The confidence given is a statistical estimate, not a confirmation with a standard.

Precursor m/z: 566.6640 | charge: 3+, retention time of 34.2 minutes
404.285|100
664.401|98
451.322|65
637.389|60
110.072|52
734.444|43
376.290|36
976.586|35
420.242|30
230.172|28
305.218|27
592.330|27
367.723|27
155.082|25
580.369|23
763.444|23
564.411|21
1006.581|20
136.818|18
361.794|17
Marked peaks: y1 451.322, y2 580.369, y3 637.389, y4 734.444, y4^2 367.723, b1 404.285, b3 664.401, a1 376.290, internal-PG 155.082, tag ion 305.218
Candidate peptides: {"[TMTpro]-VPYVNSPGEK[TMTpro]": "99%"}
Calculated mass: 1696.9645 Da
Error: +3.3 ppm
Share of listed intensity explained: 65%
Neutral mass: 1696.970 Da
Stretches of unproven order: P2-Y3, V4-S6

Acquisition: The sample originates from Mus musculus. Sample details: material: medial prefrontal cortex. Proteins were proteolysed with trypsin. Measurements were performed with Orbitrap Fusion Lumos as the instrument.